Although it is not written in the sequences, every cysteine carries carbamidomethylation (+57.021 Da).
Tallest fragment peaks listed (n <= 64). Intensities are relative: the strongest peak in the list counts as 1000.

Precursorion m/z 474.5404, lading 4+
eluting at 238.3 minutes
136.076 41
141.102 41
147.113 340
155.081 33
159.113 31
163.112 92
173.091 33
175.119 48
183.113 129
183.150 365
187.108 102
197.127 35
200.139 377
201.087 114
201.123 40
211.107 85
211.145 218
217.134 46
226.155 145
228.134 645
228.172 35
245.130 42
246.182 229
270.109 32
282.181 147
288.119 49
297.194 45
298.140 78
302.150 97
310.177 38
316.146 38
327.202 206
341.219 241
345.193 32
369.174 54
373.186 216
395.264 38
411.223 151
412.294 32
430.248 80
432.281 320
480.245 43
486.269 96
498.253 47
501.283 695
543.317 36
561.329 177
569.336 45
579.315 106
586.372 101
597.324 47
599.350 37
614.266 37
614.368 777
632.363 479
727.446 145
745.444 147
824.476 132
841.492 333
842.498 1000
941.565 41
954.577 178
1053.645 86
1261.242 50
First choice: KPFGAILNLVPLAESVVK, almost certain, 99%
Mods: none; Elemental formula: C90H151N21O23; Calculated mass: 1894.1292 Da; Precursor error: +1.8 ppm; Matched intensity: 89%; Bond coverage: 14 of 17; From protein: Thymidine kinase, cytosolic (TK1, P04183); Location: 131-148; Taxon: Homo sapiens; Observed mass: 1894.132 Da
Ions assigned: {"147.11": "y1", "159.11": "SV-28 internal", "173.09": "AE-28 internal", "183.15": "PL-28 internal", "187.11": "SV internal", "197.13": "VP internal", "200.14": "LN-28 internal", "201.09": "AE internal", "211.15": "PL internal", "217.13": "PF-28 internal", "226.16": "b2", "228.13": "LN internal", "228.17": "y2-18", "245.13": "PF internal", "246.18": "y2", "270.11": "AES-18 internal", "282.18": "PLA internal", "288.12": "AES internal", "302.15": "PFG internal", "327.20": "NLV internal", "341.22": "ILN internal", "373.19": "PFGA internal", "411.22": "PLAE internal", "430.25": "b4", "432.28": "y4", "486.27": "PFGAI internal", "498.25": "PLAES internal", "501.28": "b5", "543.32": "y5-18", "561.33": "y5", "586.37": "a6", "597.32": "PLAESV internal", "599.35": "PFGAIL internal", "614.37": "b6", "632.36": "y6", "727.45": "b7", "745.44": "y7", "824.48": "b8-17", "841.49": "b8", "842.50": "y8", "941.57": "y9", "954.58": "b9", "1053.65": "b10"}

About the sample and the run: Sample origin: Homo sapiens. Sample conditions: material: cell line; strain: OVCAR3. The protease here was trypsin. How were the ions fragmented? By HCD.